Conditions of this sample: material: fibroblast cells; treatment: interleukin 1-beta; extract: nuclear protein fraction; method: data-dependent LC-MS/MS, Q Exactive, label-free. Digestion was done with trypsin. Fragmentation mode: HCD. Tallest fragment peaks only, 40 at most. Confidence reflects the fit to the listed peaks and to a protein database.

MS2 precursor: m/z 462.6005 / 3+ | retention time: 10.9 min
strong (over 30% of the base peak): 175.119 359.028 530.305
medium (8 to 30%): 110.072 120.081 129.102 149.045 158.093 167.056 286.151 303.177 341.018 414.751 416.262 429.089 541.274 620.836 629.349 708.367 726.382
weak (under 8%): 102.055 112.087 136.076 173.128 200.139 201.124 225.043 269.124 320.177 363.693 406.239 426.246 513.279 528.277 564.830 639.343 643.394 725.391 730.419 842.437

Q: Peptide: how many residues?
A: 11 residues in total.

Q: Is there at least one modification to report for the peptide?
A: No reportable modification.

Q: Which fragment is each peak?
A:
imm(E)	102.055
imm(R-NH3)	112.087
y1-NH3	158.093
SL-CO internal	173.128
y1	175.119
SL internal	201.124
y2-NH3	286.151
y2	303.177
b5-NH3(2+)	320.177
b6-NH3(2+)	363.693
y3	416.262
y4-NH3	513.279
ERLE internal	528.277
y4	530.305
y9(2+)	564.830
y10-NH3(2+)	620.836
y10(2+)	629.349
b5-NH3	639.343
y5	643.394
b6-H2O	725.391
b6-NH3	726.382
y6	730.419
y7-NH3	842.437

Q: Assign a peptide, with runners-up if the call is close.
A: KERLESLNIQR
Estimated confidence: almost certain

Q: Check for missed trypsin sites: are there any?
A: 2 in total, after K1 and R3.

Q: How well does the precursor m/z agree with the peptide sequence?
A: Expected m/z 462.6002; deviation +0.7 ppm.

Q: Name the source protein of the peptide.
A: Eukaryotic translation initiation factor 3 subunit A (EIF3A, Q14152), residues 579 to 589.